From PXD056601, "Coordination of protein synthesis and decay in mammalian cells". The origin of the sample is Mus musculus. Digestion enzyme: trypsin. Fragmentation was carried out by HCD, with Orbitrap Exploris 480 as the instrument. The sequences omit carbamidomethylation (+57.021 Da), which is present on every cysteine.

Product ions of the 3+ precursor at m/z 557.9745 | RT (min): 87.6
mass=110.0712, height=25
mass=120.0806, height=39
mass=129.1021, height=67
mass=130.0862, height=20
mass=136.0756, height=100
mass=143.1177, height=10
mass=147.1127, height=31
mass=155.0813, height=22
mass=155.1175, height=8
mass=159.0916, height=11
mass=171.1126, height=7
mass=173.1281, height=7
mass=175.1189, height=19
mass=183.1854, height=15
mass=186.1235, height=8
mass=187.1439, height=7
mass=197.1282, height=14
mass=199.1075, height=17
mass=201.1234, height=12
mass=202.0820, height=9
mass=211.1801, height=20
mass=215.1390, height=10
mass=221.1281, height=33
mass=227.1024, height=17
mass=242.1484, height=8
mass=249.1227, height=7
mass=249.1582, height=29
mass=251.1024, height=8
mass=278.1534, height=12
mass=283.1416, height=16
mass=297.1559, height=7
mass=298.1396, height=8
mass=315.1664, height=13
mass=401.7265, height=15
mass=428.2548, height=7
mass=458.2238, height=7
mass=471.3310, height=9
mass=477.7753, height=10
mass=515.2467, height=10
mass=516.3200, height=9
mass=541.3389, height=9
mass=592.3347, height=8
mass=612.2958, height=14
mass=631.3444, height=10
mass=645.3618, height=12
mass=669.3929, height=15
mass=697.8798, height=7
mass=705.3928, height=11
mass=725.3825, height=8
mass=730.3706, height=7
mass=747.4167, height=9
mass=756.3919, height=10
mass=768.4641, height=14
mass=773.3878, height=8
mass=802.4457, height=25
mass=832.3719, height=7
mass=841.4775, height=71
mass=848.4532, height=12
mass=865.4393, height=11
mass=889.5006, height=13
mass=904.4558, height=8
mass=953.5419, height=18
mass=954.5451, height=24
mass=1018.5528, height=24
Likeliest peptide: KGLELQVMQLQQEK [good, 85%]
Calculated mass: 1670.9025 Da
Share of listed intensity explained: 20%
Bond coverage: 7 of 13
From protein: FYVE and coiled-coil domain-containing protein 1 (Fyco1, Q8VDC1)
Organism: Mus musculus
Measured neutral mass: 1670.902 Da
Identified fragments: 147.1127 (y1); 645.3618 (y5); 904.4558 (y7); 186.1235 (b2); 428.2548 (b4); 541.3389 (b5); 669.3929 (b6); 768.4641 (b7); 129.1021 (y1-H2O); 130.0862 (y1-NH3); 515.2467 (y4-NH3); 756.3919 (y6-NH3)